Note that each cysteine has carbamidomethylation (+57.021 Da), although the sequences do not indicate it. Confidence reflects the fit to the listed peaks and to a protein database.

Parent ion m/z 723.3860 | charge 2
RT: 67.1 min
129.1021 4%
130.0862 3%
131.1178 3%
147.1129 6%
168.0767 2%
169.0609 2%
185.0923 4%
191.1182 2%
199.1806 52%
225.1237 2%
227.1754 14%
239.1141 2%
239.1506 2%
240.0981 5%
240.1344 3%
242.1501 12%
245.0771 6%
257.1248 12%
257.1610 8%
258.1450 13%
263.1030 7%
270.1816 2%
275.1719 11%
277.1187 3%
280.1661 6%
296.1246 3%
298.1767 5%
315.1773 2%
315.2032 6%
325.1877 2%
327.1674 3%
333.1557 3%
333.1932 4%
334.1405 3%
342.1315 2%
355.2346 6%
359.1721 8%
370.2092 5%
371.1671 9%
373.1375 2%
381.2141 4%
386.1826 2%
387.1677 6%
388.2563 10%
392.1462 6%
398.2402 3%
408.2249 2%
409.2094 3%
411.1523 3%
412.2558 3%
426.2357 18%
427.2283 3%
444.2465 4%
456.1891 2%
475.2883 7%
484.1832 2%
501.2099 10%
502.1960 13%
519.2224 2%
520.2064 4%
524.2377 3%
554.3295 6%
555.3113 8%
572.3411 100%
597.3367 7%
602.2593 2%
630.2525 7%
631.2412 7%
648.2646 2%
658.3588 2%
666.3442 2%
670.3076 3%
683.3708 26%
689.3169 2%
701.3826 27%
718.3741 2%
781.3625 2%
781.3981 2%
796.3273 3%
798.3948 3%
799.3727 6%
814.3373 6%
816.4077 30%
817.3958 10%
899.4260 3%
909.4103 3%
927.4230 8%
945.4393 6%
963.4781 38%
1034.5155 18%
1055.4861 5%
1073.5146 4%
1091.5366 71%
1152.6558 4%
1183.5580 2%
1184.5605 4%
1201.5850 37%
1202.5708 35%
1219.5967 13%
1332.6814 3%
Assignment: IIQGAFDEPSLQK (confidence 99%)
Chemical formula: C65H104N16O21 | Theoretical neutral mass: 1444.7562 Da | Precursor mass error: +0.9 ppm | Explained intensity: 73% | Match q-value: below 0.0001 | Measured neutral mass: 1444.757 Da | Order not shown by the fragments: none
Ion assignments: 129.1021 y1-H2O; 130.0862 y1-NH3; 147.1129 y1; 185.0923 PS internal; 199.1806 a2; 227.1754 b2; 242.1501 IQ internal; 245.0771 DE internal; 257.1248 QGA internal; 257.1610 y2-H2O; 258.1450 y2-NH3; 263.1030 FD internal; 275.1719 y2; 280.1661 PSL-H2O internal; 298.1767 PSL internal; 334.1405 AFD internal; 342.1315 DEP internal; 355.2346 b3; 370.2092 IQGA internal; 388.2563 y3; 392.1462 FDE internal; 412.2558 b4; 426.2357 PSLQ internal; 475.2883 y4; 554.3295 y5-H2O; 555.3113 y5-NH3; 572.3411 y5; 683.3708 y6-H2O; 701.3826 y6; 798.3948 y7-H2O; 816.4077 y7; 963.4781 y8; 1034.5155 y9; 1091.5366 y10; 1201.5850 y11-H2O; 1202.5708 y11-NH3; 1219.5967 y11; 1332.6814 y12

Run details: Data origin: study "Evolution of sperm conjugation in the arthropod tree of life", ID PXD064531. Recorded for this sample: organism: Cuerna striata; material: spermatostyles (pooled from several males); extract: SDS-PAGE gel slice, in-gel tryptic digest; fraction: gel slice 3. Protease for the digest: trypsin. Instrument of acquisition: Orbitrap Fusion Lumos.